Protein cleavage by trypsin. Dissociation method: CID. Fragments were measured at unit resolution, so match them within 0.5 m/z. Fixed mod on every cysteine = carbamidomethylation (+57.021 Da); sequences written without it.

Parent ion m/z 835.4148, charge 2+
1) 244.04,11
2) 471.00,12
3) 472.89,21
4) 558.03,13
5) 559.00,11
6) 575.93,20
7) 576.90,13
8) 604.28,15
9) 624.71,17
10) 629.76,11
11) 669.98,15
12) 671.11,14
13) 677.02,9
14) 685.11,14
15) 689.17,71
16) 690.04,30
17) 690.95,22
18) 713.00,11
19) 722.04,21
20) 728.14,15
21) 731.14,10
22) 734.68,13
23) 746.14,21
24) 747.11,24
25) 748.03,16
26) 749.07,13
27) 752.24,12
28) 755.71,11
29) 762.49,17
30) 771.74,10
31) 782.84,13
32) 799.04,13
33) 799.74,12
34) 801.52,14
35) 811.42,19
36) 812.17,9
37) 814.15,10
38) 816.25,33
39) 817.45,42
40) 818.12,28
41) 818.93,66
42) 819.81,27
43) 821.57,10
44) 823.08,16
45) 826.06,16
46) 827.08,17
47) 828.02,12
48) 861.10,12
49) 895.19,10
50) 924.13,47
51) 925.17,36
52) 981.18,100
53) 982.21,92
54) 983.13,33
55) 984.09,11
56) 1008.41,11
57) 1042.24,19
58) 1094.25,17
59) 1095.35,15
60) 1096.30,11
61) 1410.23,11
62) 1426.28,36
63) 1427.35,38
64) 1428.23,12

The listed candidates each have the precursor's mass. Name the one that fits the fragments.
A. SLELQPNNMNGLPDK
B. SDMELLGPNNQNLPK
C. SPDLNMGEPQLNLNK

B, i.e. SDMELLGPNNQNLPK. Matched b and y ions per candidate: 2 for A, 13 for B and 2 for C.

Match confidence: 99%
Peak assignments: 244.04 = y2, 471.00 = y4, 558.03 = b5-H2O, 575.93 = b5, 604.28 = y11^2, 689.17 = b6, 690.04 = b6 13C, 713.00 = y6, 728.14 = b7-H2O, 746.14 = b7, 826.06 = precursor-H2O^2, 827.08 = y7, 924.13 = y8, 981.18 = y9, 1094.25 = y10, 1426.28 = b13, 1427.35 = b13 13C